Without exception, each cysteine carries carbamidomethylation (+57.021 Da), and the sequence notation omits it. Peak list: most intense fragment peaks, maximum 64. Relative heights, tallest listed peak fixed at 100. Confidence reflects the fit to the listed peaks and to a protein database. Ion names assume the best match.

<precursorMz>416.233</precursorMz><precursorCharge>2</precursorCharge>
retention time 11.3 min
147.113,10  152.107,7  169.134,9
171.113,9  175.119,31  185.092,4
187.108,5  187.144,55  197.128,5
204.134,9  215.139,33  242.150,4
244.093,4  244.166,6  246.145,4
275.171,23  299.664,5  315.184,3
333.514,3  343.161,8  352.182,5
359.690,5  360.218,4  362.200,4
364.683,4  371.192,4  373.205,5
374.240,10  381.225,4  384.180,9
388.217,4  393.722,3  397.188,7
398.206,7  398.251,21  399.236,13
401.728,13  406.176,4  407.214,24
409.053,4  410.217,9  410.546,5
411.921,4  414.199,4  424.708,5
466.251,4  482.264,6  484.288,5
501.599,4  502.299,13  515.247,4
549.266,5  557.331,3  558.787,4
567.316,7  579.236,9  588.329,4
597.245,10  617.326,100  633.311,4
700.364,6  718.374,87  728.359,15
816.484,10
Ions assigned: y1 +K 147.113, y2 +G 204.134, y3 +A 275.171, y4 +V 374.240, y5 +Q 502.299, y6 +D 617.326, y7 +T 718.374, y7^2 359.690, b2 +LT 215.139, y2-NH3 187.108, y7-H2O 700.364, b2-H2O 197.128, a2 187.144, int. VA 171.113, int. DQ 244.093, int. DQV 343.161, int. DQVA 414.199
Shortlist:
* LTDQVAGK - very high, 99%
PTMs: none | Theoretical neutral mass: 830.4498 Da | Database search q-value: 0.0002 | Protein match: Dynamin-related protein DRPB (DRPB, A0A125YT62) | Residues: 140-147 | Precursor neutral mass: 830.451 Da

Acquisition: The sample analysed here came from Toxoplasma gondii ME49. Proximity-labelling proteomics in Toxoplasma gondii to map protein neighbourhoods of the inner conoid. CF5-TurboID samples were compared with cytosolic TurboID controls, and N- and C-terminal ICAT TurboID fusions were compared with matching controls, with two to three biological replicates each. Recorded for this sample: extract: streptavidin enrichment of biotinylated proteins, in-gel tryptic digest. Digestion: trypsin.